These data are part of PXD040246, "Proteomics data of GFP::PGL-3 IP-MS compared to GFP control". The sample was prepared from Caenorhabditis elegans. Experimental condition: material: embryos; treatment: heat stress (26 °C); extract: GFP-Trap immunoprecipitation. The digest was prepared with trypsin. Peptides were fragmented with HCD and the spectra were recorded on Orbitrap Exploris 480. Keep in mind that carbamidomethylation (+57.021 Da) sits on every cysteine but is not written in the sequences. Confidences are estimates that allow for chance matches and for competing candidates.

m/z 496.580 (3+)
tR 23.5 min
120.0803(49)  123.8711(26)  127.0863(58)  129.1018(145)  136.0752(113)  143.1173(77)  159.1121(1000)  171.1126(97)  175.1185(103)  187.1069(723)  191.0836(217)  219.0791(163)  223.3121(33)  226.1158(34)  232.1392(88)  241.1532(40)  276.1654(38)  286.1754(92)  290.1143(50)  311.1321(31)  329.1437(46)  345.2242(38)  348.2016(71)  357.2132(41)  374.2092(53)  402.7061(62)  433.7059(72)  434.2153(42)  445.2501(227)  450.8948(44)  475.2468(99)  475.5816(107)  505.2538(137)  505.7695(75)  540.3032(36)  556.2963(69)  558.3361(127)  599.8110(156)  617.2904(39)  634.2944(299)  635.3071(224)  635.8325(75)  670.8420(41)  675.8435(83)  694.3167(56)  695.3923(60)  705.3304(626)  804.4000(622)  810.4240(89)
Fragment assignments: 175.12 y1 +R; 374.21 y4 +GAA; 445.25 y5 +A; 558.34 y6 +L; 695.39 y7 +H; 348.20 y7^2; 810.42 y8 +D; 505.77 y10^2 +SI; 556.30 y11^2 +T; 599.81 y12^2 +S; 670.84 y14^2 +AA; 219.08 b2 +M[Oxidation]A; 290.11 b3 +A; 226.12 b3-CH4SO; 191.08 a2; 475.25 precursor-CH4SO^3; 475.58 precursor-CH4SO^3+i
Ranking:
  M[Oxidation]AASTSIDHLAGAAR [confident]
Calculated mass: 1486.7198 Da
Share of listed intensity explained: 25%
Bond coverage: 11 of 14
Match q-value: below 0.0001
Observed mass: 1486.718 Da
Order taken from the database: S6-I7, G12-A14